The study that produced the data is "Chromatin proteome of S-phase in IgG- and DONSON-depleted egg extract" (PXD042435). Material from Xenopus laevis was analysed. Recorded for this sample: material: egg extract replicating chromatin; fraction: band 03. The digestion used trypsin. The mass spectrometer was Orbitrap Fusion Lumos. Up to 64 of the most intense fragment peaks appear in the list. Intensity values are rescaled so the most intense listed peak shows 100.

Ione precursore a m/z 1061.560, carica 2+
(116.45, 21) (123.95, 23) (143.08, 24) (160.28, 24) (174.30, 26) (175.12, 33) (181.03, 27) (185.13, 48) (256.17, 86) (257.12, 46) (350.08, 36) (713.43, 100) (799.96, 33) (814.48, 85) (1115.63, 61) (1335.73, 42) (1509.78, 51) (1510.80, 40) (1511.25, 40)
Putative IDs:
* ALAANTASSGYTSITPQSILR, fairly high
Modified residues: none
Molecular formula: C91H152N26O32
Calculated mass: 2121.1066 Da
Intensity explained: 68%
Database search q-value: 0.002
Neutral mass: 2121.105 Da
Fragment assignments: {"143.08": "internal AA", "175.12": "y1", "185.13": "b2", "256.17": "b3", "257.12": "internal AAN", "713.43": "y6", "814.48": "y7", "1115.63": "y10", "1335.73": "y12", "1509.78": "y14"}